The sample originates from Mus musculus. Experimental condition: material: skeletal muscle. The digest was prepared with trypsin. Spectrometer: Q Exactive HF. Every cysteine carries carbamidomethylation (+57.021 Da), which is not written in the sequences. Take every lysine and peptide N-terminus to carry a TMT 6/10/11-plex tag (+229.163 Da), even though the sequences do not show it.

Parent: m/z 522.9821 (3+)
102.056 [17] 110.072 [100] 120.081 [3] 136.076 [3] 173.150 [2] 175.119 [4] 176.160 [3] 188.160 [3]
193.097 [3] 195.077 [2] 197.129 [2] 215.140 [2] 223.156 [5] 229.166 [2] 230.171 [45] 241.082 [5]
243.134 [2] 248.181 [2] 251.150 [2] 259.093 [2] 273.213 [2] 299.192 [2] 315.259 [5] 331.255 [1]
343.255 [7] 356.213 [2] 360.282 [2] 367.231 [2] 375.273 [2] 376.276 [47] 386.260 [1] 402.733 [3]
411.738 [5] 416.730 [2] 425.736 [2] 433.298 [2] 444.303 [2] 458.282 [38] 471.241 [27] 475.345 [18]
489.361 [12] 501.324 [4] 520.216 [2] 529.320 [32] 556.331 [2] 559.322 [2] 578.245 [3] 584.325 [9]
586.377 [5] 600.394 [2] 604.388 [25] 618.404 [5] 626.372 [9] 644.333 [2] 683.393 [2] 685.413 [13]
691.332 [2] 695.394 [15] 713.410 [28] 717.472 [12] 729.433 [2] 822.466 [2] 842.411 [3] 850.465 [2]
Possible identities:
1) LDAPSHIEVK [firm, 99%]
Mods: only the fixed ones | Elemental formula: C65[13C]8H121N15[15N]2O20 | Theoretical neutral mass: 1565.9183 Da | Precursor error: +3.9 ppm | Matched intensity: 77% | Source protein: Tenascin (Tnc, Q80YX1) | Measured neutral mass: 1565.924 Da | Residues the ladder does not order: none
Fragment annotation:
102.056 [17] [E immonium] 110.072 [100] [H immonium] 120.081 [3] [n/a] 136.076 [3] [n/a] 173.150 [2] [n/a] 175.119 [4] [n/a] 176.160 [3] [n/a] 188.160 [3] [n/a]
193.097 [3] [n/a] 195.077 [2] [n/a] 197.129 [2] [n/a] 215.140 [2] [int IE-CO] 223.156 [5] [int HI-CO] 229.166 [2] [n/a] 230.171 [45] [whole tag] 241.082 [5] [n/a]
243.134 [2] [int IE] 248.181 [2] [n/a] 251.150 [2] [int HI] 259.093 [2] [n/a] 273.213 [2] [n/a] 299.192 [2] [n/a] 315.259 [5] [a1] 331.255 [1] [n/a]
343.255 [7] [b1] 356.213 [2] [n/a] 360.282 [2] [n/a] 367.231 [2] [n/a] 375.273 [2] [n/a] 376.276 [47] [y1] 386.260 [1] [n/a] 402.733 [3] [n/a]
411.738 [5] [n/a] 416.730 [2] [b6-H2O++] 425.736 [2] [b6++] 433.298 [2] [n/a] 444.303 [2] [n/a] 458.282 [38] [b2] 471.241 [27] [n/a] 475.345 [18] [y2]
489.361 [12] [n/a] 501.324 [4] [a3] 520.216 [2] [n/a] 529.320 [32] [b3] 556.331 [2] [n/a] 559.322 [2] [n/a] 578.245 [3] [n/a] 584.325 [9] [n/a]
586.377 [5] [y3-H2O] 600.394 [2] [n/a] 604.388 [25] [y3] 618.404 [5] [n/a] 626.372 [9] [b4] 644.333 [2] [n/a] 683.393 [2] [n/a] 685.413 [13] [a5]
691.332 [2] [n/a] 695.394 [15] [b5-H2O] 713.410 [28] [b5] 717.472 [12] [y4] 729.433 [2] [n/a] 822.466 [2] [a6] 842.411 [3] [n/a] 850.465 [2] [b6]